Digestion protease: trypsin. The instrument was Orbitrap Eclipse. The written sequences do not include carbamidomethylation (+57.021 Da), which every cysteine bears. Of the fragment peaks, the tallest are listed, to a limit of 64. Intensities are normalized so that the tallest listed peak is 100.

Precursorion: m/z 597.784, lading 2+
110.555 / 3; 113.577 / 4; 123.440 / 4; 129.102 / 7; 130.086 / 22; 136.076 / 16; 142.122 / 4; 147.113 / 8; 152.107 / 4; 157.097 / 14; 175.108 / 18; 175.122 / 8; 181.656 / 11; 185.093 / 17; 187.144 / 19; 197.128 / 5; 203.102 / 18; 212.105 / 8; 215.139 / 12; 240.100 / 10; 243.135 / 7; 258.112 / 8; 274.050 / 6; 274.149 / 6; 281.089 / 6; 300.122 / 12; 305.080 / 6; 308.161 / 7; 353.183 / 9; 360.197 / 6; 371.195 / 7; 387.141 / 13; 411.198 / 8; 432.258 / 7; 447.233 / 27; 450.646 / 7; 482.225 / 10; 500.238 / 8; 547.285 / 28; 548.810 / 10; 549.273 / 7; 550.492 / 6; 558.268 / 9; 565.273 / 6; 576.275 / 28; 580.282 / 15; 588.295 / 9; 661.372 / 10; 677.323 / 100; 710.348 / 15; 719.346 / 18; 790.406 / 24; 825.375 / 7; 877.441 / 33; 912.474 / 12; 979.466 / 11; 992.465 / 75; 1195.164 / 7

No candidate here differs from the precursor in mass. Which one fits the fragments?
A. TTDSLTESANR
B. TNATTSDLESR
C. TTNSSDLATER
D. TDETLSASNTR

Choose A, TTDSLTESANR.

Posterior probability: 99%
Ion assignments:
* 175.122 = y1
* 360.197 = y3
* 447.233 = y4
* 576.275 = y5
* 677.323 = y6
* 790.406 = y7
* 877.441 = y8
* 992.465 = y9
* 203.102 = b2
* 558.268 = y5-H2O
* 185.093 = b2-H2O
* 300.122 = b3-H2O
* 500.238 = b5-H2O
* 175.108 = a2
* 187.144 = internal-LT-CO
* 197.128 = internal-LT-H2O
* 215.139 = internal-LT